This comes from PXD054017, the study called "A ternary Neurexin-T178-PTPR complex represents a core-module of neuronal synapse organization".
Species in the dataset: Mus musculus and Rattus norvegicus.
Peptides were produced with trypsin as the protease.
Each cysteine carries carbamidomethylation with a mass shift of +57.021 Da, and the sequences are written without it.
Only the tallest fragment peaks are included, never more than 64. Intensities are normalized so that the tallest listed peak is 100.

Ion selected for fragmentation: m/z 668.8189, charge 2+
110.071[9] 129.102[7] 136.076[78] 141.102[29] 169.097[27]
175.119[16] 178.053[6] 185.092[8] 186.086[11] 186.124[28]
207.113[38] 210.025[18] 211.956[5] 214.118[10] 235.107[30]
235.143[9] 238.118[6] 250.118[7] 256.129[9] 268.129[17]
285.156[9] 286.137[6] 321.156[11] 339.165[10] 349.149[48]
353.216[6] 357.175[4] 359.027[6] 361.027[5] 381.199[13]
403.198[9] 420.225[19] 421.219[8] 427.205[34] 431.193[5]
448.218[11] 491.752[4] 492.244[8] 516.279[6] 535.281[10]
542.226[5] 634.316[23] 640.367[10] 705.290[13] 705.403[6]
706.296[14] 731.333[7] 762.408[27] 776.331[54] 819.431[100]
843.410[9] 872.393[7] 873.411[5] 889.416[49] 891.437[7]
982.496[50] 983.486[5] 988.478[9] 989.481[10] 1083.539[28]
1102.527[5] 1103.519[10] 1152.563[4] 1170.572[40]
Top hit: YANVIAYDHS[Formyl]R [0.90]
PTMs: formylation on S10
Monoisotopic mass: 1335.6208 Da
Precursor error: +1.9 ppm
Share of listed intensity explained: 42%
Bond coverage: 8 of 10
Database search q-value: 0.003
Measured neutral mass: 1335.623 Da
Order taken from the database: Y1-A2, H9-S10
Peaks accounted for: 175.12 y(1) | 427.21 y(3) | 542.23 y(4) | 705.29 y(5) | 776.33 y(6) | 889.42 y(7) | 988.48 y(8) | 1102.53 y(9) | 235.11 b(2) | 349.15 b(3) | 448.22 b(4) | 872.39 y(7)-NH3 | 431.19 b(4)-NH3 | 207.11 a(2) | 321.16 a(3) | 420.23 a(4) | 285.16 int. ANV | 110.07 immonium H | 136.08 immonium Y | 989.48 y(8) 13C